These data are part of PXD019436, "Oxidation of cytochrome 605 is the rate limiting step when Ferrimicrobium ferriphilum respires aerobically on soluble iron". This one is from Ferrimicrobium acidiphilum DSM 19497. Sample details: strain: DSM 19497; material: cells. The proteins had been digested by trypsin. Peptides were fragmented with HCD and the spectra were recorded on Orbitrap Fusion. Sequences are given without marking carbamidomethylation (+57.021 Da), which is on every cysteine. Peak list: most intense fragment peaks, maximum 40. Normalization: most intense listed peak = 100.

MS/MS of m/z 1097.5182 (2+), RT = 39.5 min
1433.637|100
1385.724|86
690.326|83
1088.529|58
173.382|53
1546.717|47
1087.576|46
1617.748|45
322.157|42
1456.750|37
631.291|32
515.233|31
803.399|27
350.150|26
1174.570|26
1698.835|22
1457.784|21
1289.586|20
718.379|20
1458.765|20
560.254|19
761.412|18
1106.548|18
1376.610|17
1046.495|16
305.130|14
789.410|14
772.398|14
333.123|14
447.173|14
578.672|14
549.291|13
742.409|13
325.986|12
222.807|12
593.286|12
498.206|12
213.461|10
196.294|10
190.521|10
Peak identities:
690.326: y6
803.399: y7
1046.495: y9
1174.570: y11
1289.586: y12
1376.610: y13
1433.637: y14
1546.717: y15
1617.748: y16
761.412: b7
447.173: b4-NH3
560.254: b5-NH3
631.291: b6-NH3
1088.529: prec-H2O²⁺
ID: QFMGLALGSDGANELPAMTDR
How sure: probable
Next best: none
Mods: none | Calculated mass: 2193.0194 Da | Precursor mass error: +1.1 ppm | Explained intensity: 47% | Backbone bonds with an ion: 9 of 20 | Measured neutral mass: 2193.022 Da | Residues the ladder does not order: Q1-L5, G11-A12, N13-E14, P16-R21